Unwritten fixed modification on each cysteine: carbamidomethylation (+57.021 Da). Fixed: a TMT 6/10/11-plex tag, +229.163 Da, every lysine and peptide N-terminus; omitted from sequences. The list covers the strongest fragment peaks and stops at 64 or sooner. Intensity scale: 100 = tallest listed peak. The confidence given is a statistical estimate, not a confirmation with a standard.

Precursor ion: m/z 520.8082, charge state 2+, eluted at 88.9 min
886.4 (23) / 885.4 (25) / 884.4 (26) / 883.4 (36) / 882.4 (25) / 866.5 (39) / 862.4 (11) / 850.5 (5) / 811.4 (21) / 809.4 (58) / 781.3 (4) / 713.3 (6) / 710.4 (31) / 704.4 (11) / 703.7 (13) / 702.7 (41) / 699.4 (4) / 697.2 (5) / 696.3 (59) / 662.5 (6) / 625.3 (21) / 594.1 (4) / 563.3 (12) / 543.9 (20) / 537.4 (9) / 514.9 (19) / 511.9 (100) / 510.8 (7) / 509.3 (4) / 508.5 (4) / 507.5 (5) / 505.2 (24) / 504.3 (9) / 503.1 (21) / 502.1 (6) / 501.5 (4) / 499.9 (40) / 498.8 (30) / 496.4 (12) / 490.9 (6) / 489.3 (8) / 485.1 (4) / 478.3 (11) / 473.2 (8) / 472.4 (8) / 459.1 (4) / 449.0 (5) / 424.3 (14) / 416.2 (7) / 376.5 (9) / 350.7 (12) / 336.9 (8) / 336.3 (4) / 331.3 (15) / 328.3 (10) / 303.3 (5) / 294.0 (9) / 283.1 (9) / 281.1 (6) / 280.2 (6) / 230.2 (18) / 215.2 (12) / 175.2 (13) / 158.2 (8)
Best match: TFFALGR
Confidence: 99%
PTMs: only the fixed ones
Chemical formula: C47[13C]4H78N11[15N]O11
Monoisotopic mass: 1039.6018 Da
Error: +0.1 ppm
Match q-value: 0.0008
Precursor neutral mass: 1039.602 Da
Peak assignments:
mz,ion
175.2,y_1
215.2,y_2-NH3
303.3,a_1
331.3,b_1
416.2,y_4
478.3,b_2
511.9,parent-H2O(2+)
563.3,y_5
625.3,b_3
696.3,b_4
697.2,b_4 isotope
710.4,y_6
809.4,b_5
866.5,b_6

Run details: Taxon: Mus musculus. Peptides were generated by digestion with trypsin. MS2 fragmentation method: CID. Fragment masses are of low resolution, good to about 0.5 m/z.